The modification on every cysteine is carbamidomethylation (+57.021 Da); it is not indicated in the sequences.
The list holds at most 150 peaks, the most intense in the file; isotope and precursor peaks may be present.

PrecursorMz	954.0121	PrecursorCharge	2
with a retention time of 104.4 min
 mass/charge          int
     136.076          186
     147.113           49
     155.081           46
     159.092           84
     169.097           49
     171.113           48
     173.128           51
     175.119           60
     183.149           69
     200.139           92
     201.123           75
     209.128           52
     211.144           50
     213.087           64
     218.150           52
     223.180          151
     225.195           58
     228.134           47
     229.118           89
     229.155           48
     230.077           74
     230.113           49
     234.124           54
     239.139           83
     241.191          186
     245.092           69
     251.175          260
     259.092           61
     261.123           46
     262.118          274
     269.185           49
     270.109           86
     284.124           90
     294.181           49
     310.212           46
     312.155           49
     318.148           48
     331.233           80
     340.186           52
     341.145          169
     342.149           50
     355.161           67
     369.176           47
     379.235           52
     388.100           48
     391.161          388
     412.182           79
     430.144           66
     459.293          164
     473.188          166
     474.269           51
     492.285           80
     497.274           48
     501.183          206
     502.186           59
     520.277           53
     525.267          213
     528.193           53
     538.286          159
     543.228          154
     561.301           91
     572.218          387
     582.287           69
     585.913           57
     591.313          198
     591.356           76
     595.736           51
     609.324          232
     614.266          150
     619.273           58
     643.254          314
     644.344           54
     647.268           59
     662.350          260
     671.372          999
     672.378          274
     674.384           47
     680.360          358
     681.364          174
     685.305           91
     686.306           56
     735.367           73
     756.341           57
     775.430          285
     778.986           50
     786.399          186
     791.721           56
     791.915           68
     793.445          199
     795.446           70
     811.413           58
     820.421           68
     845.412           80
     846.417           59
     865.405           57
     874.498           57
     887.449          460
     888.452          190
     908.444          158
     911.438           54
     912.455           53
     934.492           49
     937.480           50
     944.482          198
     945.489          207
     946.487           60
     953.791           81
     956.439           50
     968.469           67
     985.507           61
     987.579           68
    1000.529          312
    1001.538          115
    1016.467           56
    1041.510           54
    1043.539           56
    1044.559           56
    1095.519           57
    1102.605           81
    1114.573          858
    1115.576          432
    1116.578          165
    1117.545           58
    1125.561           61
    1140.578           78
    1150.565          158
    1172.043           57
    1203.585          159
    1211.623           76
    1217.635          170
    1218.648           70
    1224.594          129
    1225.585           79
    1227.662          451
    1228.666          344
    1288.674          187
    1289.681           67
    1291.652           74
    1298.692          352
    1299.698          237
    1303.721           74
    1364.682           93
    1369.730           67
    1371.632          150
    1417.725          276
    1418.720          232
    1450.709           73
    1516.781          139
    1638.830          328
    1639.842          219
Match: [Acetyl]-LLGPDAAINLTDPDGALAK (0.99)
Monoisotopic mass: 1906.0048 Da
Precursor mass error: +2.6 ppm
Intensity explained: 52%
Cleavages seen: 13 of 18
From protein: Dynactin subunit 2 (DCTN2, Q13561)
Position in protein: 157-175
Precursor neutral mass: 1906.010 Da
Order not fixed by the main ion series: L1-L2, G3-D5, P13-D14, G15-A16
Identified fragments: 147.113 is y1 | 155.081 is internal GP | 171.113 is internal LG | 200.139 is y2-H2O | 201.123 is y2-NH3 | 213.087 is internal PD | 218.150 is y2 | 228.134 is internal IN | 241.191 is a2 | 251.175 is b2-H2O | 269.185 is b2 | 270.109 is internal GPD | 284.124 is internal PDA | 331.233 is y3 | 341.145 is internal GPDA | 342.149 is internal GPDA iso1 | 355.161 is internal PDAA | 459.293 is y5 | 520.277 is b5-H2O | 525.267 is internal PDGALA | 538.286 is b5 | 582.287 is internal PDAAIN | 591.313 is b6-H2O | 609.324 is b6 | 662.350 is b7-H2O | 671.372 is y7 | 672.378 is y7 iso1 | 680.360 is b7 | 681.364 is b7 iso1 | 775.430 is b8-H2O | 786.399 is y8 | 793.445 is b8 | 811.413 is y17-NH3++ | 887.449 is y9 | 888.452 is y9 iso1 | 945.489 is p-NH3++ | 1000.529 is y10 | 1001.538 is y10 iso1 | 1114.573 is y11 | 1115.576 is y11 iso1 | 1116.578 is y11 iso2 | 1227.662 is y12 | 1228.666 is y12 iso1 | 1298.692 is y13 | 1299.698 is y13 iso1 | 1369.730 is y14 | 1638.830 is y17 | 1639.842 is y17 iso1

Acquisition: Species: Homo sapiens. Conditions of this sample: strain: A549; material: cells; treatment: TNF-alpha; extract: FLAG-TNF receptor complex pull-down, in-gel digestion; method: SILAC labelling; fraction: 6. Protein digestion was performed with trypsin. Spectra were acquired by HCD fragmentation.